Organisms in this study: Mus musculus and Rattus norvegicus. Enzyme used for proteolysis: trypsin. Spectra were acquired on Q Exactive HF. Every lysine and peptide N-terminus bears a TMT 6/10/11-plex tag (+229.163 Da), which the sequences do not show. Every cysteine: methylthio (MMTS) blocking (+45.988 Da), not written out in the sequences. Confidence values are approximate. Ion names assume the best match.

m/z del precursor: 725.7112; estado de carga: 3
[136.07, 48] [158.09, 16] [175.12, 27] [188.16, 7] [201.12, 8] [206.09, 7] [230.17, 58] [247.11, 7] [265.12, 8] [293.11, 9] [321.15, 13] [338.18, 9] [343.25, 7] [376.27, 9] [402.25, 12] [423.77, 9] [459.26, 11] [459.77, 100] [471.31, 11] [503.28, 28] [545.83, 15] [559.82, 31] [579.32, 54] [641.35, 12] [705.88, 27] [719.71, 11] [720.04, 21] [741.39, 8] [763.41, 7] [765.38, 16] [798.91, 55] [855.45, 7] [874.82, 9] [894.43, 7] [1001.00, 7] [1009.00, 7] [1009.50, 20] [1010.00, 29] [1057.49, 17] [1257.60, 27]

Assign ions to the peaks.
m/z 175.12: y1
m/z 338.18: y2
m/z 579.32: y4
m/z 765.38: y6
m/z 894.43: y7
m/z 1057.49: y8
m/z 1257.60: y10
m/z 402.25: b3++
m/z 459.77: b4++
m/z 503.28: b5++
m/z 559.82: b6++
m/z 641.35: b7++
m/z 705.88: b8++
m/z 741.39: b9++
m/z 798.91: b10++
m/z 855.45: b11++
m/z 158.09: y1-NH3
m/z 321.15: y2-NH3
m/z 719.71: precursor-H2O+++
m/z 720.04: precursor-NH3+++
m/z 201.12: int. SI
m/z 265.12: int. YE-CO
m/z 293.11: int. YE
m/z 136.07: Imm-Y
m/z 230.17: tag ion

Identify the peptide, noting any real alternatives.
SKEDSIYEADLQYR
Match probability: 99%

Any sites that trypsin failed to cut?
The missed-cleavage count is 1, with no cut after K2.